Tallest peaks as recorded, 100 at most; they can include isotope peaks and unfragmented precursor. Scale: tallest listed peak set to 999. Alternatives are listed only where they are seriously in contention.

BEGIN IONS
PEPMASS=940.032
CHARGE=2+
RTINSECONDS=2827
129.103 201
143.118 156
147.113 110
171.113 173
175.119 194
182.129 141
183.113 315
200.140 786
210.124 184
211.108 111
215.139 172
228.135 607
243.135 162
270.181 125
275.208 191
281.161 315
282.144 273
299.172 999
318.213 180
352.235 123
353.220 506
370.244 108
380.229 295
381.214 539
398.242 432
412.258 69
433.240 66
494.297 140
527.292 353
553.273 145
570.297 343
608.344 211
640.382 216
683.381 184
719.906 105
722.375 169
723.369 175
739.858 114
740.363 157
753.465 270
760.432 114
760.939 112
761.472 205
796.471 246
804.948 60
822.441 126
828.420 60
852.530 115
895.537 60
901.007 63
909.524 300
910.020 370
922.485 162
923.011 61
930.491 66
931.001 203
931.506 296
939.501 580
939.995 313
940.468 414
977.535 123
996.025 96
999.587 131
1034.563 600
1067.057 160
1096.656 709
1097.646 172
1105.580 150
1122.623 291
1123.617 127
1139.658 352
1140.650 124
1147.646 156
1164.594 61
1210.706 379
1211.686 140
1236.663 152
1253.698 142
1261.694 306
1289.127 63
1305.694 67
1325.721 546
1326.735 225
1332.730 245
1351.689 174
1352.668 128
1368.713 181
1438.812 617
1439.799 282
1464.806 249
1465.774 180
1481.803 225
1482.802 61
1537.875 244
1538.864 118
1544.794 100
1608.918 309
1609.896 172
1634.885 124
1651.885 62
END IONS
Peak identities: y1 147.113 | y2 318.213 | y3 433.240 | y4 570.297 | y5 683.381 | y6 796.471 | y7 895.537 | y9 1139.658 | y10 1253.698 | y11 1368.713 | y12 1481.803 | y14 1651.885 | b2 228.135 | b3 299.172 | b4 398.242 | y1-H2O 129.103 | y4-NH3 553.273 | y9-NH3 1122.623 | y10-NH3 1236.663 | y11-NH3 1351.689 | y12-NH3 1464.806 | y14-NH3 1634.885 | b2-H2O 210.124 | b2-NH3 211.108 | b3-H2O 281.161 | b3-NH3 282.144 | b4-H2O 380.229 | b4-NH3 381.214 | b5-NH3 494.297 | b6-H2O 608.344 | b7-H2O 722.375 | b7-NH3 723.369 | b14-NH3 1544.794 | a2 200.140 | a4 370.244 | prec-H2O 2+ 931.001 | prec-NH3 2+ 931.506 | int. VA-CO 143.118 | int. VA 171.113 | int. VAV 270.181 | y9-NH3 isotope 1123.617 | y12 isotope 1482.802
Putative peptide: QVAVLDNPFVLLHDK[Carbamyl]K - 0.70
Measured neutral mass: 1878.049 Da

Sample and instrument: Sample species: Burkholderia sp. H5.7(2011). Experimental condition: strain: SRS-46; genome: SAMN08567954; material: cells; treatment: untreated (no uranium); dose: 0 µM uranium; time: 1 day; medium: 4 M medium with 0.04% yeast extract. Digestion enzyme: trypsin. Tandem mass spectra were obtained on Q Exactive.